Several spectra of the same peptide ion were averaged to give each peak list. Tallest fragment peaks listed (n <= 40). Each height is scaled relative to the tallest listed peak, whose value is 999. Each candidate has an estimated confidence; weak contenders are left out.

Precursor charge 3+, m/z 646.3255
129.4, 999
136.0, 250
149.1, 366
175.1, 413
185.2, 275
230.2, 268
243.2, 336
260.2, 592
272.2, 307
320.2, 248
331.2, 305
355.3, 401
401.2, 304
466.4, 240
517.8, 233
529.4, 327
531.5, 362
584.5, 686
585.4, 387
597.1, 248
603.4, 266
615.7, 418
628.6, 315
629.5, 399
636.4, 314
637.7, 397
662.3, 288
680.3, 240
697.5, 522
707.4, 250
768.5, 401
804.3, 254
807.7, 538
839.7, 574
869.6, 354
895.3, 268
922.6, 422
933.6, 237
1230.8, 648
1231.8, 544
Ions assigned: 355.3 y3 | 584.5 y5 | 697.5 y6 | 768.5 y7 | 869.6 y8 | 1230.8 y11 | 615.7 y11 2+ | 839.7 y15 2+ | 260.2 b2 | 331.2 b3 | 707.4 b6 | 466.4 y4-NH3 | 243.2 b2-NH3 | 680.3 y12 2+ or y6-NH3 | 804.3 y14 2+ or b7 | 136.0 immonium Y | 1231.8 y11 M+1
Best hit: MQAM(ox)TKPTYTAITQHAK
Chance of being right: 99%
Lower-ranked matches: none
Calculated monoisotopic mass: 1935.9547 Da; Bond coverage: 8 of 16; Residues whose order the peaks leave open: M1-Q2, M4-K6, P7-Y9, T13-Q14, H15-K17

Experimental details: This one is from Zea mays. Method used for fragmentation: HCD. Fragment tolerance: 0.5 m/z.